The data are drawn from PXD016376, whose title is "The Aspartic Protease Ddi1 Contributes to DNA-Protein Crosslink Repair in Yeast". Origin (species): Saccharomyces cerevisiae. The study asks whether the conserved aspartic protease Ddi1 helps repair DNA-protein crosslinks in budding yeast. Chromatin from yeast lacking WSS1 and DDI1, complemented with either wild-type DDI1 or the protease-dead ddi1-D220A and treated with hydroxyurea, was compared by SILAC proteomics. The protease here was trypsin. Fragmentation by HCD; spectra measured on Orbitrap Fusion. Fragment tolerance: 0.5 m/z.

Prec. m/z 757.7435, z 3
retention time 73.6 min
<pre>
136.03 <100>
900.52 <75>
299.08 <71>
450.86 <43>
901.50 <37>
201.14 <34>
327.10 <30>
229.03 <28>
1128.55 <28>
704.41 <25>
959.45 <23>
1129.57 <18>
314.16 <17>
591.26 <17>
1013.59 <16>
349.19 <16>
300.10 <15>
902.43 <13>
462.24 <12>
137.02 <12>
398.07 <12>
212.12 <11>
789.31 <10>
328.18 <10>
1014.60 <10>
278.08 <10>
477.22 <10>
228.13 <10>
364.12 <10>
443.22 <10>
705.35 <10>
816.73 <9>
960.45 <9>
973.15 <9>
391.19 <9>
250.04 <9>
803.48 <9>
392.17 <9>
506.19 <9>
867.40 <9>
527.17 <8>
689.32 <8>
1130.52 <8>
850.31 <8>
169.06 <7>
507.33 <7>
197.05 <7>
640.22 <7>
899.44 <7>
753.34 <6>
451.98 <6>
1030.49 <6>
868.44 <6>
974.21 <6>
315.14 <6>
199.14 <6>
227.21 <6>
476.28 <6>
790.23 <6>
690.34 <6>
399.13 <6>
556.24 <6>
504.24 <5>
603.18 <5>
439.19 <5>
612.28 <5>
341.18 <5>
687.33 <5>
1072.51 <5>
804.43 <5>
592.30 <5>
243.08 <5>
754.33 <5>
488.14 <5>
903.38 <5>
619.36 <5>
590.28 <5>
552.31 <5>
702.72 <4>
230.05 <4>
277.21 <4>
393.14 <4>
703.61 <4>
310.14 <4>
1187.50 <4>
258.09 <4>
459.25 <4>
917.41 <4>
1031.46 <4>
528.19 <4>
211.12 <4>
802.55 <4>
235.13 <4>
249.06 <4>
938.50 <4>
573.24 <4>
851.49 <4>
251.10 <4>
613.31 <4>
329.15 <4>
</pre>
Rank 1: YYAELLNYIDLPVLELHGK(+8.01)
Confidence: almost certain
Molecular formula: C102[13C]6H163N21[15N]2O30; Error: +0.4 ppm; Share of listed intensity explained: 54%; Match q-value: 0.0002; Protein: ATP-dependent RNA helicase HAS1 (HAS1, Q03532); Location: 304-322; Organism: Saccharomyces cerevisiae
Identified fragments: 136.03 (imm. Y), 212.12 (y2), 299.08 (a2), 327.10 (b2), 349.19 (y3), 398.07 (b3), 450.86 (y8 2+), 462.24 (y4), 527.17 (b4), 573.24 (y5-H2O), 591.26 (y5), 592.30 (y5 isotope), 640.22 (b5), 687.33 (y6-NH3), 704.41 (y6), 705.35 (y6 isotope), 753.34 (b6), 803.48 (y7), 804.43 (y7 isotope), 816.73 (y14 2+), 867.40 (b7), 868.44 (b7 isotope), 900.52 (y8), 901.50 (y8 isotope), 973.15 (y17 2+), 1013.59 (y9), 1014.60 (y9 isotope), 1128.55 (y10), 1129.57 (y10 isotope)